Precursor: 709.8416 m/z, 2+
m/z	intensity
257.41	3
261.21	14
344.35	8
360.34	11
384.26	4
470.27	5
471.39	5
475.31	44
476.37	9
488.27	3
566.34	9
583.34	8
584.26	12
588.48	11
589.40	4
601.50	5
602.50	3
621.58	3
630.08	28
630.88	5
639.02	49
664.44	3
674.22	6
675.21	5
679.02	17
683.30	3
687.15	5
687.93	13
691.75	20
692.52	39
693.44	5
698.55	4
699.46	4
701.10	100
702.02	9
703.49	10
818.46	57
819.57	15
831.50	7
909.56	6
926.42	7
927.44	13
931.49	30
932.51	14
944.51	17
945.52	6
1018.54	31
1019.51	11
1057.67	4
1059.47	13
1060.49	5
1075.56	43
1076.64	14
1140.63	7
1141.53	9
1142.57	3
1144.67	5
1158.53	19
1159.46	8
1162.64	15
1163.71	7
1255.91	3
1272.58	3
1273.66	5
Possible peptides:
  AANSGSLDDIDVNK (99%)
Chemical formula: C57H95N17O25
Mass error: +0.1 ppm
Matched intensity: 79%
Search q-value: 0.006
Peak assignments: 261.21 [y2] | 360.34 [y3] | 475.31 [y4] | 588.48 [y5] | 703.49 [y6] | 818.46 [y7] | 931.49 [y8] | 1018.54 [y9] | 1075.56 [y10] | 1162.64 [y11] | 639.02 [y12^2] | 344.35 [b4] | 488.27 [b6] | 831.50 [b9] | 944.51 [b10] | 1059.47 [b11] | 1158.53 [b12] | 1272.58 [b13] | 1057.67 [y10-H2O] | 1144.67 [y11-H2O] | 630.08 [y12-H2O^2] | 384.26 [b5-NH3] | 470.27 [b6-H2O] | 583.34 [b7-H2O] | 584.26 [b7-NH3] | 699.46 [b8-NH3] | 926.42 [b10-H2O] | 927.44 [b10-NH3] | 1140.63 [b12-H2O] | 1141.53 [b12-NH3] | 701.10 [precursor-H2O^2] | 476.37 [y4 iso1] | 589.40 [y5 iso1] | 819.57 [y7 iso1] | 932.51 [y8 iso1] | 945.52 [b10 iso1] | 1019.51 [y9 iso1] | 1060.49 [b11 iso1] | 1076.64 [y10 iso1] | 1142.57 [b12-NH3 iso1] | 1159.46 [b12 iso1] | 1163.71 [y11 iso1]

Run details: The study's record names Bathymodiolus thermophilus and Bathymodiolus azoricus. The sample: material: gill tissue. Protein digestion was performed with trypsin. MS2 resolution: low (0.5 m/z tolerance).